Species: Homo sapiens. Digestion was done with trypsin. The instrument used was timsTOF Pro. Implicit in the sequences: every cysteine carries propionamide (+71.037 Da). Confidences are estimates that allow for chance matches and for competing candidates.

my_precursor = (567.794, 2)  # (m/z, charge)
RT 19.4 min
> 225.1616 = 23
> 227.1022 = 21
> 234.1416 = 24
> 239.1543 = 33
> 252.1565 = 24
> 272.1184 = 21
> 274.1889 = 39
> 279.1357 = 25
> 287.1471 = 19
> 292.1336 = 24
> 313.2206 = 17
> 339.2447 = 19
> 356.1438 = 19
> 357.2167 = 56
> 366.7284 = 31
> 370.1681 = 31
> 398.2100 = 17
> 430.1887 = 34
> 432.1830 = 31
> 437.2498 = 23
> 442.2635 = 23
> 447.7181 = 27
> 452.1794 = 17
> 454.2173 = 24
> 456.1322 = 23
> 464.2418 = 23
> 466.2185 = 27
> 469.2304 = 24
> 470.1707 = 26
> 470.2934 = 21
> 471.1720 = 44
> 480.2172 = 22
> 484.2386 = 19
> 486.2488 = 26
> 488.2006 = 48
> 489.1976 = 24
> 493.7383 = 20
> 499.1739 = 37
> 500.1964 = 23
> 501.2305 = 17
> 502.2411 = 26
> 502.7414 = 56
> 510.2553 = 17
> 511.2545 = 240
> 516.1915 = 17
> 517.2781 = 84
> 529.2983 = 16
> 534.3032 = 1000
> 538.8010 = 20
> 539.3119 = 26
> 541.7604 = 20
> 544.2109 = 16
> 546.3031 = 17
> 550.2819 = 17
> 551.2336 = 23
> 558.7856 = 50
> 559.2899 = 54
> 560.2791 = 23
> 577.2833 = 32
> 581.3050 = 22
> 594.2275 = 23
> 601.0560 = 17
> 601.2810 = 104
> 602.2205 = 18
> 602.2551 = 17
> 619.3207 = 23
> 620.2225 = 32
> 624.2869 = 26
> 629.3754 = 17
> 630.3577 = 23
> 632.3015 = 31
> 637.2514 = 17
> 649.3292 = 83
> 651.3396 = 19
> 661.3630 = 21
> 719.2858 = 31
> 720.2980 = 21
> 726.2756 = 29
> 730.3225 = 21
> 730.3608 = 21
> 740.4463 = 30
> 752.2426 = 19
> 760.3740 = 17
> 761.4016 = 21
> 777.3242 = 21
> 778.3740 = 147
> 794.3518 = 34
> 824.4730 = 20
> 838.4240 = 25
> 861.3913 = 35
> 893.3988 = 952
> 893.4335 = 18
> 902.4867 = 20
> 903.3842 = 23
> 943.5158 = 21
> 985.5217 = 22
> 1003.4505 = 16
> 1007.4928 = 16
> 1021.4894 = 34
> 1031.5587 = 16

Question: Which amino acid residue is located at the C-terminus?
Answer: R (arginine).

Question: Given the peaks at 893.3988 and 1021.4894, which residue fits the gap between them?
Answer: For a gap of 128.0906, the match is lysine (K), with residue mass 128.0950.

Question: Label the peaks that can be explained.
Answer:
| m/z | ion |
|---|---|
| 274.1889 | y2 |
| 437.2498 | y3 |
| 534.3032 | y4 |
| 649.3292 | y5 |
| 778.3740 | y6 |
| 893.3988 | y7 |
| 1021.4894 | y8 |
| 511.2545 | y8²⁺ |
| 357.2167 | b3 |
| 486.2488 | b4 |
| 601.2810 | b5 |
| 861.3913 | b7 |
| 517.2781 | y4-NH3 |
| 632.3015 | y5-NH3 |
| 760.3740 | y6-H2O |
| 502.2411 | y8-H2O²⁺ |
| 502.7414 | y8-NH3²⁺ |
| 225.1616 | b2-NH3 |
| 469.2304 | b4-NH3 |
| 558.7856 | p-H2O²⁺ |
| 559.2899 | p-NH3²⁺ |
| 488.2006 | int(KDED) |

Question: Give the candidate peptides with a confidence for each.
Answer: {"LKDEDPYVR": "99%"}

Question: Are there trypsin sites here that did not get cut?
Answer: Yes; the enzyme missed 1, after K2.

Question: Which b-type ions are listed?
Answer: b3, b4, b5 and b7.

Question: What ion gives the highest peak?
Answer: That peak, m/z 534.3032, is y4: the last 4 residues (PYVR), charge 1+.

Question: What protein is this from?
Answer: AP-1 complex subunit beta-1 (AP1B1, Q10567), residues 130 to 138; number of other genes with the same peptide: 1.